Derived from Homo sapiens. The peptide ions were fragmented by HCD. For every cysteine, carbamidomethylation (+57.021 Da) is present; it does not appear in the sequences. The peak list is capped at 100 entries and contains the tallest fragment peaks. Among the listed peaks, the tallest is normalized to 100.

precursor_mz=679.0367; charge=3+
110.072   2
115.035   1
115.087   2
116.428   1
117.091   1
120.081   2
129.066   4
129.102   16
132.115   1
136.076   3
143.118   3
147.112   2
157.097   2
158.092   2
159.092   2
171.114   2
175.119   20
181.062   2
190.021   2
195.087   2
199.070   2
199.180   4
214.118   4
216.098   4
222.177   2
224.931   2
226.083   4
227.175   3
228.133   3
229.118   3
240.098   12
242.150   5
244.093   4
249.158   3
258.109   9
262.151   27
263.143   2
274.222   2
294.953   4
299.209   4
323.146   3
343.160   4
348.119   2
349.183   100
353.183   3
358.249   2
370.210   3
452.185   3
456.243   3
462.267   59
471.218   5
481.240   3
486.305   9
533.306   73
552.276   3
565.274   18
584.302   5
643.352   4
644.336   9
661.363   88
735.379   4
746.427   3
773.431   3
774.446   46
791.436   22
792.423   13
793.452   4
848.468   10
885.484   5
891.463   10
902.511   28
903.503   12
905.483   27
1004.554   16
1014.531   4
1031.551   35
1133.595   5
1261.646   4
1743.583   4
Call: GHQELILGGVEQLQALSSR, 0.99
Formula: C87H147N27O29 | Mass error: +1.2 ppm | Share of listed intensity explained: 83% | Source protein: Connector enhancer of kinase suppressor of ras 1 (CNKSR1, Q969H4) | Location: 55-73 | Protein's organism: Homo sapiens | Measured neutral mass: 2034.088 Da
Fragment matches:
110.072 → immonium H
129.102 → internal GV-CO
143.118 → internal LG-CO
157.097 → internal GV
158.092 → y1-NH3
171.114 → internal LG
175.119 → y1
195.087 → b2
199.180 → internal LI-CO
214.118 → internal GGV
227.175 → internal LI
228.133 → internal LGG
229.118 → internal VE
240.098 → internal QE-H2O
242.150 → internal QL
258.109 → internal QE
262.151 → y2
323.146 → b3
343.160 → internal GGVE
349.183 → y3
370.210 → internal QLQ
452.185 → b4
462.267 → y4
533.306 → y5
565.274 → b5
643.352 → y6-H2O
644.336 → y6-NH3
661.363 → y6
773.431 → b7-H2O
774.446 → y7
791.436 → b7
848.468 → b8
885.484 → y8-NH3
902.511 → y8
905.483 → b9
1004.554 → b10
1014.531 → y9-NH3
1031.551 → y9
1133.595 → b11
1261.646 → b12